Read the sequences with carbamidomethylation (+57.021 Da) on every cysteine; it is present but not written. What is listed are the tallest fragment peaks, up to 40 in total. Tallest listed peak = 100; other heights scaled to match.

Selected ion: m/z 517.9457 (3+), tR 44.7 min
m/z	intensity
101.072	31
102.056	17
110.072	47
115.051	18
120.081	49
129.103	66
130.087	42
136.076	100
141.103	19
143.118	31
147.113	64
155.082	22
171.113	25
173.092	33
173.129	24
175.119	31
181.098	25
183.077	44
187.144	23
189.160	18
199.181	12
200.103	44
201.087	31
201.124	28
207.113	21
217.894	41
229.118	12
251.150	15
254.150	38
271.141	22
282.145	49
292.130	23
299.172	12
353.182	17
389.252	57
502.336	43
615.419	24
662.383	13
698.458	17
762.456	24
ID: EAVAQYQM[Oxidation]IIK[GG]K - secure
Calculated mass: 1550.8127 Da
Bond coverage: 6 of 11
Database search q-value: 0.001
Protein match: Superkiller complex protein 3 (SKIC3, Q6PGP7)
Protein's organism: Homo sapiens
Precursor neutral mass: 1550.815 Da
Order not fixed by the main ion series: E1-A2, V3-Q7
Ions assigned: 136.076 = immonium Y; 129.103 = y1-H2O; 147.113 = y1; 389.252 = y2; 282.145 = b3-H2O; 183.077 = b2-H2O; 200.103 = internal AQ; 502.336 = y3; 130.087 = y1-NH3; 173.092 = a2; 143.118 = internal AV-CO; 101.072 = immonium Q; 201.087 = b2; 171.113 = internal AV; 762.456 = y5; 615.419 = y4; 292.130 = internal QY; 353.182 = b4-H2O; 698.458 = y5-CH4SO; 102.056 = a1; 299.172 = internal VAQ

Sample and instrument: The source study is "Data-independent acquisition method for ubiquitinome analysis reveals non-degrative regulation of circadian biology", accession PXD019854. Sample species: Homo sapiens. Sample conditions: strain: U2OS; material: cells; treatment: MG132 (proteasome inhibitor); dose: 10 µM; time: 4 h; medium: DMEM with 10% fetal bovine serum; extract: diGly (K-ε-GG) antibody enrichment; fraction: pool P2. Proteolysis was carried out with trypsin. Mass spectrometer: Q Exactive. Fragmentation method: HCD.